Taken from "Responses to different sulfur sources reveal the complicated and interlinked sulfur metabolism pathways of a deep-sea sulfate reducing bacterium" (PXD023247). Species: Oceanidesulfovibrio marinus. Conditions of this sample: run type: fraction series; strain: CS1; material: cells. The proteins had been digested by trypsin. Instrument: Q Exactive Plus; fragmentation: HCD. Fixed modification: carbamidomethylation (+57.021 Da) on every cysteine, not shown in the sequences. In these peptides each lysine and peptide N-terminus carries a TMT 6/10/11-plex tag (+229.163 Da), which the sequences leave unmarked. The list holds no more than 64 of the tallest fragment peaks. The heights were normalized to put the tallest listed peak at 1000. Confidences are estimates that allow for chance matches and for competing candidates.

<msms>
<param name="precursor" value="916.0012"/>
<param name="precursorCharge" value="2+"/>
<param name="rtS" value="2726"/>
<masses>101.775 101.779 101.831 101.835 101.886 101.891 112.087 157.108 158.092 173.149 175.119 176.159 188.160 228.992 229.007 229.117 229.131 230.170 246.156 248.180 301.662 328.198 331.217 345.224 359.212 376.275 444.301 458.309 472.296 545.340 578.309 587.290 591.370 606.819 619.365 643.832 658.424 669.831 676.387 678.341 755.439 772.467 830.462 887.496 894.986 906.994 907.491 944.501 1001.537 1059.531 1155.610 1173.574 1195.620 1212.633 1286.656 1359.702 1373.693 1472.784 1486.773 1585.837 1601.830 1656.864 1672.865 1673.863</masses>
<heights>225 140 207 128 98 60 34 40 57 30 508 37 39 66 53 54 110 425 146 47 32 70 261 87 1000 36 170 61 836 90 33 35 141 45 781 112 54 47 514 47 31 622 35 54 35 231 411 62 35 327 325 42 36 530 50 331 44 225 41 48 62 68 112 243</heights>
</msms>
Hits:
* ELFGPGNDNLSLVAR: 99%
Formula: C78[13C]4H132N21[15N]O25
Theoretical neutral mass: 1829.9839 Da
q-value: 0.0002
Precursor neutral mass: 1829.988 Da
Residues the ladder does not order: P5-G6
Peak assignments: 112.087 (imm(R-NH3)), 157.108 (y(1)-H2O), 158.092 (y(1)-NH3), 175.119 (y(1)), 229.131 (y(2)-NH3), 230.170 (whole tag), 246.156 (y(2)), 328.198 (y(3)-NH3), 331.217 (a(1)), 345.224 (y(3)), 359.212 (b(1)), 444.301 (a(2)), 458.309 (y(4)), 472.296 (b(2)), 545.340 (y(5)), 578.309 (y(11)++), 591.370 (a(3)), 606.819 (y(12)++), 619.365 (b(3)), 658.424 (y(6)), 676.387 (b(4)), 772.467 (y(7)), 830.462 (b(6)), 887.496 (y(8)), 906.994 (p-H2O++), 907.491 (p-NH3++), 944.501 (b(7)), 1001.537 (y(9)), 1059.531 (b(8)), 1155.610 (y(11)), 1173.574 (b(9)), 1212.633 (y(12)), 1286.656 (b(10)), 1359.702 (y(13)), 1373.693 (b(11)), 1472.784 (y(14)), 1486.773 (b(12)), 1585.837 (b(13)), 1656.864 (b(14))